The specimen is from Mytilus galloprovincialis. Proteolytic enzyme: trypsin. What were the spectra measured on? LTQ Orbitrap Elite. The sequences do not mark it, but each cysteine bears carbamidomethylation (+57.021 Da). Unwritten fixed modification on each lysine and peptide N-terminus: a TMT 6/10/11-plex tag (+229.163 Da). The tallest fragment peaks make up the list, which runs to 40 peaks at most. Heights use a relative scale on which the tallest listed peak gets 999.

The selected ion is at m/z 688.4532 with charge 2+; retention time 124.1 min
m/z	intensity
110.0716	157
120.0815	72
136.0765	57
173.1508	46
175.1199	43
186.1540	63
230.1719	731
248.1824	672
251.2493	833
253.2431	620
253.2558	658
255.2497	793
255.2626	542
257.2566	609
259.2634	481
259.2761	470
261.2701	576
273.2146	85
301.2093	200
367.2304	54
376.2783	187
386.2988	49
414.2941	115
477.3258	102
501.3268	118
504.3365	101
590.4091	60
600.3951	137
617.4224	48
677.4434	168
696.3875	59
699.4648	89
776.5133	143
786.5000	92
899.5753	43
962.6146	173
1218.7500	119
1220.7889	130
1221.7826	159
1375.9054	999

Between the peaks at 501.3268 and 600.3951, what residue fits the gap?
The interval measures 99.0683 and matches valine (V), residue mass 99.0684.

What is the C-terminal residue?
It is lysine (K).

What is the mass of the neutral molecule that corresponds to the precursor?
A neutral mass of 1374.892 Da follows from (m/z − 1.00728) × 2.

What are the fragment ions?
{"precursor": 1375.91, "tag ion": 230.17, "b1": 301.21, "y1": 376.28, "y7": 962.61, "y4": 677.44, "y5": 776.51, "b4": 600.40, "b3": 501.33, "b2": 414.29, "y2": 477.33, "b6": 786.50, "b5": 699.46, "a1": 273.21, "y3": 590.41, "a2": 386.30, "b7": 899.58}

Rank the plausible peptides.
- AISVVSLTK, very high, 99%

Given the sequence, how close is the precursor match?
Calc. m/z 688.4499, error +4.8 ppm.